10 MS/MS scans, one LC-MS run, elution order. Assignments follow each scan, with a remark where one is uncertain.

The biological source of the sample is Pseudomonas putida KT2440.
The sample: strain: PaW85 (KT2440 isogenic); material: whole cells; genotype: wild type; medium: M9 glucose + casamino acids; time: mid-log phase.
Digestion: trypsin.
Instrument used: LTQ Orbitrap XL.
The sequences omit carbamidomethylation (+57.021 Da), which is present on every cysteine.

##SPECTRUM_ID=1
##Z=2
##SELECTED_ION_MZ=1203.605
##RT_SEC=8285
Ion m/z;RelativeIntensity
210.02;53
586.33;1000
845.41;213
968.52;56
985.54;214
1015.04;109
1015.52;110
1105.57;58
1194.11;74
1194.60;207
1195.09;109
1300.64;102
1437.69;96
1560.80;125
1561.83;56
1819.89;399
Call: LLFINTEHHGVALDGSDPQSVR selected as M+1
ID confidence: 60%
Interpreted peaks: 586.33 y5; 845.41 y8; 1300.64 y13; 1437.69 y14; 968.52 b8; 1105.57 b9; 1560.80 b14; 1819.89 b17; 1194.11 precursor-H2O++; 1194.60 precursor-NH3++

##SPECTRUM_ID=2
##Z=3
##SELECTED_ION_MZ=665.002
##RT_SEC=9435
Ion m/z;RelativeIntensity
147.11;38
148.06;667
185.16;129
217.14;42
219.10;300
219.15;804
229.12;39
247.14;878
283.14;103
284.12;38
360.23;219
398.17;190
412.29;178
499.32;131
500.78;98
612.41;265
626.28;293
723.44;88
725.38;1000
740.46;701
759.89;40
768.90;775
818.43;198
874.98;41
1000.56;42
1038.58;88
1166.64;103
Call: KAIVSLQPGQDLDFSSSAE selected as M+1
ID confidence: 80%
Competing matches: KAVISLQPGQDLDFSSSAE selected as M+1 [10%]
The evidence is split between these peptides.
Interpreted peaks (best match): 148.06 y1; 219.10 y2; 412.29 b4; 499.32 b5; 612.41 b6; 740.46 b7; 723.44 b7-NH3; 283.14 QPG internal; 398.17 PGQD internal; 626.28 PGQDLD internal

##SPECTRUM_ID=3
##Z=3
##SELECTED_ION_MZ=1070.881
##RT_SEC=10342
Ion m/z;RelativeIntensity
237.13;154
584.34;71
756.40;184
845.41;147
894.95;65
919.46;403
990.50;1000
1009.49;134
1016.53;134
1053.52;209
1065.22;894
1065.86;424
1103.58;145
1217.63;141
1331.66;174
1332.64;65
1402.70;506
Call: HVSQVTQHVTLFNDTVANNIAYGDLAGAPR selected as M+2
ID confidence: 90%
Modified residues: none
Cleavages seen: 10 of 29
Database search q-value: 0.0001
Organism: Pseudomonas putida
Interpreted peaks: 584.34 y6; 756.40 y8; 919.46 y9; 990.50 y10; 1103.58 y11; 1217.63 y12; 1331.66 y13; 1402.70 y14; 237.13 b2; 1016.53 b9; 1053.52 b19++; 845.41 b15-H2O++; 894.95 b16-H2O++

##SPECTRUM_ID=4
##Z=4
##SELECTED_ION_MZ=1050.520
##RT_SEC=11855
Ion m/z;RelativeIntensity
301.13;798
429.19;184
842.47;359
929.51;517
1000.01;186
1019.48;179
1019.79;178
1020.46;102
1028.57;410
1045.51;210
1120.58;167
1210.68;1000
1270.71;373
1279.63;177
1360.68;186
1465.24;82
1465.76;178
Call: YHQGFSSNVMTPGGEVHLAM[+15.9949]AFNPSHLEIVSPVVEGSVR selected as M+3
ID confidence: 20%
Competing matches: YHQGFSSNVM[+15.9949]TPGGEVHLAMAFNPSHLEIVSPVVEGSVR selected as M+3 [20%]; YHQGFSSNVM[+15.9949]TPGGEVHLAMAFN[+0.9840]PSHLEIVSPVVEGSVR selected as M+2 [15%]
Interpreted peaks (best match): 842.47 y8; 929.51 y9; 1028.57 y10; 1270.71 y12; 301.13 b2; 429.19 b3; 1020.46 b9; 1045.51 precursor-NH3++++

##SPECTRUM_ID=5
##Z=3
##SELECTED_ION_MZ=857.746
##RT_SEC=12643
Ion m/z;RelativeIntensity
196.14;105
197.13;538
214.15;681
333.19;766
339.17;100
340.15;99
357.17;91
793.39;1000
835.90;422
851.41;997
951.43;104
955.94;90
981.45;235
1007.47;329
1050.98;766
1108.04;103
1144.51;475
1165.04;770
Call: QLDLSLDDAREAVYGMPYAEWK selected as M+1
ID confidence: 45%
Competing matches: QIDLSLDDAREAVYGMPYAEWK selected as M+1 [45%]
These differ only by I and L, which have the same mass.
Interpreted peaks (best match): 333.19 y2; 793.39 y6; 981.45 y8; 1144.51 y9; 835.90 y14++; 1007.47 y17++; 1050.98 y18++; 1165.04 y20++; 357.17 b3; 339.17 b3-H2O; 340.15 b3-NH3; 214.15 a2; 851.41 precursor-H2O+++

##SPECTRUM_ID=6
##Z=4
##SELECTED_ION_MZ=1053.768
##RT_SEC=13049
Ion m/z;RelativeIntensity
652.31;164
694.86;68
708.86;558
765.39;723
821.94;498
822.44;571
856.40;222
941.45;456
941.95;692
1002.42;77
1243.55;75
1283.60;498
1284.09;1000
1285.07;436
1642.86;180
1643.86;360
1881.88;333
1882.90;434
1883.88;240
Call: LKEDTSIHWHGIILPANMDGVPGLSFHGIAPDGMYEYK selected as M+3
ID confidence: 40%
Competing matches: LKEDTSIHWHGIILPAN[+0.9840]MDGVPGLSFHGIAPDGMYEYK selected as M+2 [20%]
The extra dalton could be deamidation or an isotope peak.
Interpreted peaks (best match): 1002.42 y8; 1243.55 y11; 1881.88 y17; 941.45 y17++; 1283.60 y24++; 1643.86 b14; 822.44 b14++; 941.95 y17++ isotope; 1284.09 y24++ isotope

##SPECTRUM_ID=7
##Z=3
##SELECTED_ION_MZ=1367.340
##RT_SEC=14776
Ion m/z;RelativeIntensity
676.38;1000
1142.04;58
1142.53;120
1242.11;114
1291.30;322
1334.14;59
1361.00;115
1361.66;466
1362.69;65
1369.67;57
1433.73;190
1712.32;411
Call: LDHEQSEDRFAELSHILFDQAALAAGDSLKDPAAYVR selected as M+1
ID confidence: 40%
Competing matches: LDHEQ[+0.9840]SEDRFAELSHILFDQAALAAGDSLKDPAAYVR [10%]
Interpreted peaks (best match): 676.38 y6; 1362.69 y13; 1433.73 y14; 1142.04 b19++; 1712.32 b31++; 1361.00 precursor-H2O+++; 1142.53 b19++ isotope

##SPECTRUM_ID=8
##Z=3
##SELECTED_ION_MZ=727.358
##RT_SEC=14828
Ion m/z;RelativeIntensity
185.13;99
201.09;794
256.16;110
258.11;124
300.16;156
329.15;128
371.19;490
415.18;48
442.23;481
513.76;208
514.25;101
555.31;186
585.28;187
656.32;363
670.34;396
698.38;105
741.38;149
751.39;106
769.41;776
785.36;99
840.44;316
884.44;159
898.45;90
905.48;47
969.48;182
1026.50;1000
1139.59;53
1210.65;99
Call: no peptide assigned

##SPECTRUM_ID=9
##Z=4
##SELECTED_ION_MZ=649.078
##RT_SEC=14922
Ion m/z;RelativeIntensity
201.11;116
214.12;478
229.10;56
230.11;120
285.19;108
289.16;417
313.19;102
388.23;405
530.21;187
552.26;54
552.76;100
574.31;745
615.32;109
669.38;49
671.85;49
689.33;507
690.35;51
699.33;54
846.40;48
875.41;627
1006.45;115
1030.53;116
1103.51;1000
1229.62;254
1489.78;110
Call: AAAVAFGIREENIFPMWDWVGGR selected as M+1
ID confidence: 99%
Modified residues: none
Cleavages seen: 11 of 22
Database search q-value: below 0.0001
Interpreted peaks: 289.16 y3; 388.23 y4; 574.31 y5; 689.33 y6; 875.41 y7; 1006.45 y8; 1103.51 y9; 552.26 y9++; 214.12 b3; 313.19 b4; 1229.62 b12; 615.32 b12++; 671.85 b13++; 1489.78 b14; 285.19 a4; 201.11 PM-CO internal; 229.10 PM internal; 530.21 PMWD internal; 552.76 y9++ isotope

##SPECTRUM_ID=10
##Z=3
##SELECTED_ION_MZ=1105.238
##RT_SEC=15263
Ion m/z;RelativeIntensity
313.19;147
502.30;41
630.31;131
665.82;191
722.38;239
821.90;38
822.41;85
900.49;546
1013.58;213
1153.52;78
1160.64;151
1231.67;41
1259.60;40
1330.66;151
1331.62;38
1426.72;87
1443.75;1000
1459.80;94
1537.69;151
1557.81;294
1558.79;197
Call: NTQGGSIQQTMIAIQALNPDAFIGNNINQLK selected as M+1
ID confidence: 60%
Competing matches: NTQGGSIQQTMLAIQALNPDAFIGNNINQLK selected as M+1 [20%]; NTQGGSIQQTMIAIQALN[+0.9840]PDAFIGNNINQLK [5%]
Interpreted peaks (best match): 502.30 y4; 900.49 y8; 1013.58 y9; 1160.64 y10; 1231.67 y11; 722.38 y13++; 1557.81 y14; 1259.60 b12; 1330.66 b13; 1443.75 b14; 1426.72 b14-NH3; 313.19 AIQ internal